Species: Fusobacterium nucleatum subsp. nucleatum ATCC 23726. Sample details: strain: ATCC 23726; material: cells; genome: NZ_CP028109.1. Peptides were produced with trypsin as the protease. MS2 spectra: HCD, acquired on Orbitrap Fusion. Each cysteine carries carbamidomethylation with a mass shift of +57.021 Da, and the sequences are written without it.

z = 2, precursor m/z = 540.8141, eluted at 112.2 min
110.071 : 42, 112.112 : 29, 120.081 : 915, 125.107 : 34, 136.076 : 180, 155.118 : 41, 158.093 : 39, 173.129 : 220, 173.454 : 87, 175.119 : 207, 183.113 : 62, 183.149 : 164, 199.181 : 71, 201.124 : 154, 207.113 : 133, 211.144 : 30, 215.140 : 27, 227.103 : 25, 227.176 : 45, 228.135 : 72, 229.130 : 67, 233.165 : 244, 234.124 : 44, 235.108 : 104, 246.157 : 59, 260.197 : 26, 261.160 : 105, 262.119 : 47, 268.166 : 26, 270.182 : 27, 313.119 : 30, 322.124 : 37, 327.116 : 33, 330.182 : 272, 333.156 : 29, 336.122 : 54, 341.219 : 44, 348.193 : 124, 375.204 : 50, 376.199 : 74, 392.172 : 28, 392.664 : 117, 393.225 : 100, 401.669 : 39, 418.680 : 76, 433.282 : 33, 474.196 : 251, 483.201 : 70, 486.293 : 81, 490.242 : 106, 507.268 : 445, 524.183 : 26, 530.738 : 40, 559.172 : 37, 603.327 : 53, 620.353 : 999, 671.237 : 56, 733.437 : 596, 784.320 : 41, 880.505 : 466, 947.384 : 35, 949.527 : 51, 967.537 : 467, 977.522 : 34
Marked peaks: {"620.353": "y5", "120.081": "imm F", "733.437": "y6", "967.537": "y8", "880.505": "y7", "507.268": "y4", "330.182": "b3-H2O", "233.165": "internal-FL-CO", "173.129": "a2", "175.119": "y1", "201.124": "b2", "207.113": "internal-SF-CO", "348.193": "b3", "490.242": "y4-NH3", "261.160": "internal-FL", "235.108": "internal-SF", "393.225": "y3", "376.199": "y3-NH3", "228.135": "internal-LN", "199.181": "internal-LL-CO", "229.130": "y2-NH3", "183.113": "b2-H2O", "246.157": "y2", "603.327": "y5-NH3", "949.527": "y8-H2O", "375.204": "internal-LNF", "262.119": "internal-NF", "227.176": "internal-LL", "341.219": "internal-LLN", "234.124": "internal-NF-CO", "158.093": "y1-NH3", "333.156": "internal-NFA"}
Peptide: LSFLLNFAR (prob. 99%)
Modifications: none; Precursor error: +0.8 ppm; Share of listed intensity explained: 78%; Bonds covered: 8 of 8; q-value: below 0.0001; Species: Fusobacterium nucleatum; Stretches of unproven order: none